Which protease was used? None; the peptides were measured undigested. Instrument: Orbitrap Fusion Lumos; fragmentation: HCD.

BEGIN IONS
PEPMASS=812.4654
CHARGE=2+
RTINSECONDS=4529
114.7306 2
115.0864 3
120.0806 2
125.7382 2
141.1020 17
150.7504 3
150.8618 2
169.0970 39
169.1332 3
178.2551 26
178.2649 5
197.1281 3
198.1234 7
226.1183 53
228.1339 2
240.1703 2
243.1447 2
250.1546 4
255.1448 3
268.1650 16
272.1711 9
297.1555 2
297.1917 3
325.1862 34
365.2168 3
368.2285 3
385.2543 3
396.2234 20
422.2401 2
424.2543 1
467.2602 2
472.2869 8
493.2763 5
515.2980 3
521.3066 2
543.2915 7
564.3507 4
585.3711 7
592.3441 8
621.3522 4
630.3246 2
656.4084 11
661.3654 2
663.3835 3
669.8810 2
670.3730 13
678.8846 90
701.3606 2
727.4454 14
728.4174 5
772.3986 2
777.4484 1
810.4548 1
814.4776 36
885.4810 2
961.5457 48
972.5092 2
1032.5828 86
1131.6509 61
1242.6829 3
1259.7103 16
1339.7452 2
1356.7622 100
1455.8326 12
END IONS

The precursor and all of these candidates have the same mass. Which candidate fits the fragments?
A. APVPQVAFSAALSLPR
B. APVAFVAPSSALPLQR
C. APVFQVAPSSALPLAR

A; APVPQVAFSAALSLPR. How many b and y ions does each candidate match? 22 for A, 6 for B and 10 for C.

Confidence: 0.99
Ions assigned: 272.1711 y2+; 385.2543 y3+; 472.2869 y4+; 585.3711 y5+; 656.4084 y6+; 727.4454 y7+; 814.4776 y8+; 961.5457 y9+; 1032.5828 y10+; 1131.6509 y11+; 1259.7103 y12+; 1356.7622 y13+; 678.8846 y13++; 1455.8326 y14+; 728.4174 y14++; 169.0970 b2+; 268.1650 b3+; 365.2168 b4+; 493.2763 b5+; 592.3441 b6+; 663.3835 b7+; 810.4548 b8+; 255.1448 y2-NH3+; 368.2285 y3-NH3+; 1242.6829 y12-NH3+; 621.3522 y12-H2O++; 1339.7452 y13-NH3+; 669.8810 y13-H2O++; 670.3730 y13-NH3++; 250.1546 b3-H2O+; 141.1020 a2+; 240.1703 a3+; 564.3507 a6+; 169.1332 int(PV-CO); 197.1281 int(PV); 198.1234 int(PQ-CO); 226.1183 int(PQ); 228.1339 int(QV); 325.1862 int(VPQ); 396.2234 int(PQVA); 422.2401 int(PVPQ); 424.2543 int(VPQV); 521.3066 int(PVPQV); 543.2915 int(PQVAF); 630.3246 int(PQVAFS); 120.0806 immonium F